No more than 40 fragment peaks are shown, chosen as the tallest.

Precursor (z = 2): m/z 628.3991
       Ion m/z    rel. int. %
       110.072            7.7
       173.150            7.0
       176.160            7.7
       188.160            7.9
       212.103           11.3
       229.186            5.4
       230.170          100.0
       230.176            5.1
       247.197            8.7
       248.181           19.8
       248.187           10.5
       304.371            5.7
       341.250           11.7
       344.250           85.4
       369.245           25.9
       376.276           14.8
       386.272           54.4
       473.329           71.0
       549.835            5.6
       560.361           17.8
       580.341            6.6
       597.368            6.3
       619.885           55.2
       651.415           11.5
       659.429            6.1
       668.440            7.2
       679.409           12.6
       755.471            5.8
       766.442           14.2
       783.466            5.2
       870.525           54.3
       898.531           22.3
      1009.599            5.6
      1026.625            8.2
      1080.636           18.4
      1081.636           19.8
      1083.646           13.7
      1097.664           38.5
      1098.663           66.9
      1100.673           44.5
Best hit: (+229.16)-RPNVSPK(+229.16)
Posterior probability: 0.99
Molecular formula: C50[13C]8H100N14[15N]2O14
Calculated mass: 1254.7814 Da
Protein match: Cell growth-regulating nucleolar protein (LYAR, Q9NX58)
Taxon: Homo sapiens
What each peak is:
| m/z | ion |
|---|---|
| 376.276 | y1 |
| 473.329 | y2 |
| 560.361 | y3 |
| 659.429 | y4 |
| 870.525 | y6 |
| 386.272 | b1 |
| 597.368 | b3 |
| 783.466 | b5 |
| 580.341 | b3-NH3 |
| 679.409 | b4-NH3 |
| 766.442 | b5-NH3 |
| 755.471 | a5 |
| 619.885 | prec-NH3²⁺ |
| 230.170 | intact tag |

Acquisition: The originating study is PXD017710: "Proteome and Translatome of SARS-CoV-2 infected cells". The specimen is from Homo sapiens. Experimental condition: run type: fraction series; material: cells; fraction: 6. Enzyme used for proteolysis: trypsin. Measured on Q Exactive HF (HCD).